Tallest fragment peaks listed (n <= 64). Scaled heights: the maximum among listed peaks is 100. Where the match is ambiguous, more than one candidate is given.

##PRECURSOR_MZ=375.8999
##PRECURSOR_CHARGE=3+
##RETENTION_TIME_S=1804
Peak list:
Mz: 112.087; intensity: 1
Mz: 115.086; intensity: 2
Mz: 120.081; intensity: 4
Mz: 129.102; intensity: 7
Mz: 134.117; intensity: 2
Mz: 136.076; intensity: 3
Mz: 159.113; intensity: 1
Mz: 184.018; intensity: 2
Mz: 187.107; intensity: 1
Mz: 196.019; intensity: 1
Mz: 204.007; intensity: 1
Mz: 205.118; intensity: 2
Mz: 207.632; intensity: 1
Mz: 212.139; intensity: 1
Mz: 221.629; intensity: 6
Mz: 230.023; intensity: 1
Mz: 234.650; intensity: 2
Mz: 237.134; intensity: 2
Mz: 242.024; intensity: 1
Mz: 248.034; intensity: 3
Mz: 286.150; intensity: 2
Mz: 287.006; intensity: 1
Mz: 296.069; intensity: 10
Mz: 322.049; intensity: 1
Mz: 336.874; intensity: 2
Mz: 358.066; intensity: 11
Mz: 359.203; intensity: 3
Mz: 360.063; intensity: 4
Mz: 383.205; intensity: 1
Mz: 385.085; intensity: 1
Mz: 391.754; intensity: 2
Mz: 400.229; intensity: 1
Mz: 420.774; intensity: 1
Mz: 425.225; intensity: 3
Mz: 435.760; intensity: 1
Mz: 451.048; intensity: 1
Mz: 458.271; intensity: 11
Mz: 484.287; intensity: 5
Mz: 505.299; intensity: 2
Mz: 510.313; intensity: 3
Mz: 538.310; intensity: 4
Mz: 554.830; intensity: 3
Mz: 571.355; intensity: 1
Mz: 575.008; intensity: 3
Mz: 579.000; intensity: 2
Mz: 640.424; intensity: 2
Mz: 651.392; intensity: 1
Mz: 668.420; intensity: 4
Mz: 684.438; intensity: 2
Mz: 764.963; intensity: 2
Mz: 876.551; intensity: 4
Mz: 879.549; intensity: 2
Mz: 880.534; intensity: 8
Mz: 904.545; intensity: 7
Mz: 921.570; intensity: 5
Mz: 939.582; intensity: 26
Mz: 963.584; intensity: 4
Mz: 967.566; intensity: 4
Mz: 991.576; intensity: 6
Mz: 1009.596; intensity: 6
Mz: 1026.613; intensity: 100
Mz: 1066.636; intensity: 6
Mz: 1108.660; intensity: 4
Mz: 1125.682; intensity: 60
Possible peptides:
#1 RERIIPRSV	highly likely
Calculated monoisotopic mass: 1124.6778 Da | Error: +0.0 ppm | Share of listed intensity explained: 31% | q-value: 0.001 | Source protein: Nucleosome assembly protein 1-like 1 (NAP1L1, P55209) | Taxon: Homo sapiens
Fragment ions: 112.087 (imm. R-NH3), 187.107 (y2-H2O), 205.118 (y2), 221.629 (b3^2+), 286.150 (b2), 420.774 (y7^2+), 425.225 (b3-NH3), 458.271 (y4), 538.310 (b4-NH3), 571.355 (y5), 640.424 (a5), 651.392 (b5-NH3), 668.420 (b5), 684.438 (y6), 904.545 (b7-NH3), 921.570 (b7), 991.576 (b8-NH3), 1125.682 (p)

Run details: Material from Homo sapiens was analysed. The sample: strain: CAMA-1; material: cell line; health: breast adenocarcinoma (HR+); treatment: abemaciclib. Note that the peptides were measured with no protease digestion. Instrument | LTQ FT.